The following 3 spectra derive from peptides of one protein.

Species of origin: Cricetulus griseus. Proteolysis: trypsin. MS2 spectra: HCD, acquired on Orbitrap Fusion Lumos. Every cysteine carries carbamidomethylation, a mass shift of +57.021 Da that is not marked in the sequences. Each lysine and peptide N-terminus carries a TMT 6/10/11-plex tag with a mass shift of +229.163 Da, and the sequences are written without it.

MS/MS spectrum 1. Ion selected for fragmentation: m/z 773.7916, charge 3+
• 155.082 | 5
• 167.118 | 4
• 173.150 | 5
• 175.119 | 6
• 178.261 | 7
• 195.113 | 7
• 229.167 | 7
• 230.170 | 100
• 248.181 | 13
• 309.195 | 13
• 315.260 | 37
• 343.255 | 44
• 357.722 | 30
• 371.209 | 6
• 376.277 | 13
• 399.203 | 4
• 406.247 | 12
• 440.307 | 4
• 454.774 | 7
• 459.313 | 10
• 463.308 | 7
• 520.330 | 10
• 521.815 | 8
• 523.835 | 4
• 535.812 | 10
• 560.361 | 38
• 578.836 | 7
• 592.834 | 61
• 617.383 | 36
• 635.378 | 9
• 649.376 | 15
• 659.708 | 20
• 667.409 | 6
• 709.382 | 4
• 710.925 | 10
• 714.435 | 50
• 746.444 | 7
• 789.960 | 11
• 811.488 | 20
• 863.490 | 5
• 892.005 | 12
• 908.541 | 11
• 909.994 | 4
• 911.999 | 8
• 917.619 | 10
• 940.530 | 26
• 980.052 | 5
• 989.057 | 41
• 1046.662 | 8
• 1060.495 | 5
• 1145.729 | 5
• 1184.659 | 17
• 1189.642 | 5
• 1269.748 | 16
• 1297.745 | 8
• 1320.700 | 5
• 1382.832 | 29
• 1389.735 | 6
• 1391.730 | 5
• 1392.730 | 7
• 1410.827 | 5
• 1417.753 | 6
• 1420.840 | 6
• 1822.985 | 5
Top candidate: LPPGFSASSTVEKPSK - firm
Identified fragments: 376.277: y1 | 463.308: y2 | 560.361: y3 | 917.619: y4 | 459.313: y4++ | 1046.662: y5 | 523.835: y5++ | 1145.729: y6 | 667.409: y8++ | 1420.840: y9 | 710.925: y9++ | 746.444: y10++ | 789.960: y11++ | 863.490: y12++ | 892.005: y13++ | 940.530: y14++ | 989.057: y15++ | 659.708: y15+++ | 343.255: b1 | 440.307: b2 | 980.052: y15-H2O++ | 315.260: a1 | 399.203: int(PPGF) | 230.170: cleaved tag
Probably mixed in: TRPASTGGLNLLPPPPGSK, 3+, precursor 773.46. Ions: 520.330: y3 | 617.383: y4 | 714.435: y5 | 811.488: y6 | 908.541: y7 | 1184.659: b10 | 1297.745: b11 | 1410.827: b12

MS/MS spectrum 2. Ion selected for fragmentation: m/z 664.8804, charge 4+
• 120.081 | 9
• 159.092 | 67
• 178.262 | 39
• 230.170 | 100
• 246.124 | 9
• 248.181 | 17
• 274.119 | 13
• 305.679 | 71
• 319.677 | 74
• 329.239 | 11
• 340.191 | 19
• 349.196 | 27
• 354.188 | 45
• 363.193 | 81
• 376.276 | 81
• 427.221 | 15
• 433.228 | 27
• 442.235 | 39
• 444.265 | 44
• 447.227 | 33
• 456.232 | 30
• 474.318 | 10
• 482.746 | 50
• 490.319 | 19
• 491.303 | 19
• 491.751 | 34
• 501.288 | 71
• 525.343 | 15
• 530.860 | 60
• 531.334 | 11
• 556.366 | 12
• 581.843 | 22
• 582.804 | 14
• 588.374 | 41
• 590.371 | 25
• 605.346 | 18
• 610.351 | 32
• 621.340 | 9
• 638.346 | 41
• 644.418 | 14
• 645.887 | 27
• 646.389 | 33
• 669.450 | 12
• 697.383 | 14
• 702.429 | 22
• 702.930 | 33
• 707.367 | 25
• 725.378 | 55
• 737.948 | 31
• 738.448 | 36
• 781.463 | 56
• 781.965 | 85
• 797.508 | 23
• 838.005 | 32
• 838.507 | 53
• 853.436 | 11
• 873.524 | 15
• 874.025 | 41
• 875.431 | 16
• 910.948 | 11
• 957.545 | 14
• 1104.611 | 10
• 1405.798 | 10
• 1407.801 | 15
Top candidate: VDGHSWALSAIDDLKVDK - firm
Identified fragments: 376.276: y1 | 491.303: y2 | 590.371: y3 | 474.318: y4++ | 530.860: y5++ | 588.374: y6++ | 645.887: y7++ | 702.429: y8++ | 737.948: y9++ | 781.463: y10++ | 838.005: y11++ | 873.524: y12++ | 329.239: b1 | 444.265: b2 | 501.288: b3 | 638.346: b4 | 319.677: b4++ | 725.378: b5 | 363.193: b5++ | 456.232: b6++ | 491.751: b7++ | 707.367: b5-H2O | 354.188: b5-H2O++ | 447.227: b6-H2O++ | 482.746: b7-H2O++ | 582.804: b9-H2O++ | 610.351: a4 | 697.383: a5 | 246.124: int(SW-CO) | 274.119: int(SW) | 159.092: W immonium | 230.170: cleaved tag | 646.389: y7++ isotope | 702.930: y8++ isotope | 738.448: y9++ isotope | 781.965: y10++ isotope | 838.507: y11++ isotope
Probably mixed in: VTTLPTDFHYETDALVQLHLKPGIR, 5+, precursor 665.38. Ions: 531.334: b3 | 644.418: b4 | 957.545: b7 | 1104.611: b8

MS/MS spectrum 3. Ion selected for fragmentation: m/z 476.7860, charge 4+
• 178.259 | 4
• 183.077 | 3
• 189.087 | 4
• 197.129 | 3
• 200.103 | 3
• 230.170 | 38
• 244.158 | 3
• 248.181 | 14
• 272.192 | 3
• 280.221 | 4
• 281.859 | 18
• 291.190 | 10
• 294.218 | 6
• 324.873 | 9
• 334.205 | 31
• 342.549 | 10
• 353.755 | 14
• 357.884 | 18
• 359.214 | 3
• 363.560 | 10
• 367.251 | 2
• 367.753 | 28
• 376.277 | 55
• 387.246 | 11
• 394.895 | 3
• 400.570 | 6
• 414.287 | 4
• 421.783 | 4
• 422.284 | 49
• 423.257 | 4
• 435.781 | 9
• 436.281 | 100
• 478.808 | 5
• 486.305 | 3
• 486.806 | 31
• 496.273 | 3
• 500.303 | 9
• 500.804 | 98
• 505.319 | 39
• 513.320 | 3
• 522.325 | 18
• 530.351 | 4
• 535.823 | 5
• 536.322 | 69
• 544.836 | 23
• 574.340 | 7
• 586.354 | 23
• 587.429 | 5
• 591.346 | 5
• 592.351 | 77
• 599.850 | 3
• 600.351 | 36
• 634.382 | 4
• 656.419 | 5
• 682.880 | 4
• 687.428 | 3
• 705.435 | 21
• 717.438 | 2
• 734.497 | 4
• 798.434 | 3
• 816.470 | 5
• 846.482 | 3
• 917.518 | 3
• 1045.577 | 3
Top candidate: KFHEAQLSEK - firm
Identified fragments: 376.277: y1 | 505.319: y2 | 592.351: y3 | 705.435: y4 | 587.429: b1 | 294.218: b1++ | 734.497: b2 | 367.753: b2++ | 436.281: b3++ | 291.190: b3+++ | 500.804: b4++ | 334.205: b4+++ | 536.322: b5++ | 357.884: b5+++ | 600.351: b6++ | 400.570: b6+++ | 244.158: y2-H2O++ | 574.340: y3-H2O | 687.428: y4-H2O | 816.470: y5-NH3 | 591.346: b6-H2O++ | 200.103: int(AQ) | 230.170: cleaved tag

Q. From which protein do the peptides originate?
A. Nuclear pore complex protein Nup155 (Nup155, A0A8C2N6I4).

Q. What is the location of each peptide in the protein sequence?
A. LPPGFSASSTVEKPSK (393-408), VDGHSWALSAIDDLKVDK (455-472), KFHEAQLSEK (767-776).

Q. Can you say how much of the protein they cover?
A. 3%, that is 44 of 1392 residues.